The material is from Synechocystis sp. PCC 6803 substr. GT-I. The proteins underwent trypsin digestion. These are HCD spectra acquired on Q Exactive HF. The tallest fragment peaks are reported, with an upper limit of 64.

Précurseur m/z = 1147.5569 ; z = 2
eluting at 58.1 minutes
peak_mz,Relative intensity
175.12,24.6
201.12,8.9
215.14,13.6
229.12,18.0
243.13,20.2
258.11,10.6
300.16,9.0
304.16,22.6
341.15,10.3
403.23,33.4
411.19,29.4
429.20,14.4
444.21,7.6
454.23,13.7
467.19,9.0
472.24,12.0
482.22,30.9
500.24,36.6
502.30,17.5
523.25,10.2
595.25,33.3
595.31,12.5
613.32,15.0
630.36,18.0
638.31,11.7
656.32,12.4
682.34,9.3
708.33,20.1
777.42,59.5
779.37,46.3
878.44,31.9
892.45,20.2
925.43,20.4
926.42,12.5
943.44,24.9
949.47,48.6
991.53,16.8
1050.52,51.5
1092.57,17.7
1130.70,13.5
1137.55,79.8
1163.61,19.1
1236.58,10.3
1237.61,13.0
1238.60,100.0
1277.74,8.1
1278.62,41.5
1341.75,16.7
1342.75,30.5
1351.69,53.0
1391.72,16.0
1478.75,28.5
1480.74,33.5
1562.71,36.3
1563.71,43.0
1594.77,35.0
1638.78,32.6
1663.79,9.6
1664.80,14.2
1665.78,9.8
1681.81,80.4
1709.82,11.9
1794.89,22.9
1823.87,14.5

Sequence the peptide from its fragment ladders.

From precursor m/z 1147.5569 and charge 2+, the neutral mass comes to 2293.099 Da.

y ladder as read from the C-terminus, with water plus a proton (19.018) as the base:
y1 175.12: +156.10 = R
y2 304.16: +129.04 = E
y3 403.23: +99.07 = V
y4 502.30: +99.07 = V
y5 630.36: +128.06 = Q
y6 777.42: +147.06 = F
y7 892.45: +115.03 = maybe D
y8 949.47: +57.02 = G
y9 1050.52: +101.05 = T
y10 1137.55: +87.03 = S
y11 1238.60: +101.05 = T
y12 1351.69: +113.09 = L/I
y13 1480.74: +129.05 = E
y14 1594.77: +114.03 = N
y15 1681.81: +87.04 = S
y16 1794.89: +113.08 = L/I
MH+ minus the last y ion: 499.22 = a gap that this step does not resolve

From a start of one proton (1.007), the b ions read from the N-terminal end:
b2 243.13: +242.12 = possibly E + L/I, or K + N (order not shown)
b(n) 429.20: +186.07 = possibly W, or A + D, or E + G (order not shown)
b(n) 500.24: +71.04 = A
b(n) 613.32: +113.08 = L/I
b(n) 943.44: +330.12 = a gap that this step does not resolve

These steps get as far as [gap 242.12][gap 186.07]ALSNELTSTG[gap 115.03]FQVVER, leaving the gaps open. Leu and Ile weigh the same, so both are written L.

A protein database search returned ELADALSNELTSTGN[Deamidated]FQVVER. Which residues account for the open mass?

Gap 242.12 -> EL (242.127)
Gap 186.07 -> AD (186.064)
Gap 115.03 -> N[Deamidated] (115.027)
Its calculated mass is 2293.107 Da, and the precursor gives 2293.099.

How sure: 99%
Fragment matches: 175.12 (y(1)) | 201.12 (internal-LS) | 215.14 (a(2)) | 229.12 (internal-VE) | 243.13 (b(2)) | 258.11 (internal-ADA) | 300.16 (internal-LAD) | 304.16 (y(2)) | 403.23 (y(3)) | 411.19 (b(4)-H2O) | 429.20 (b(4)) | 444.21 (internal-LSNE) | 472.24 (a(5)) | 482.22 (b(5)-H2O) | 500.24 (b(5)) | 502.30 (y(4)) | 595.31 (b(6)-H2O) | 613.32 (b(6)) | 630.36 (y(5)) | 682.34 (b(7)-H2O) | 777.42 (y(6)) | 892.45 (y(7)) | 925.43 (b(9)-H2O) | 926.42 (b(9)-NH3) | 943.44 (b(9)) | 949.47 (y(8)) | 1050.52 (y(9)) | 1137.55 (y(10)) | 1238.60 (y(11)) | 1351.69 (y(12)) | 1480.74 (y(13)) | 1594.77 (y(14)) | 1663.79 (y(15)-H2O) | 1664.80 (y(15)-H2O isotope) | 1681.81 (y(15)) | 1794.89 (y(16))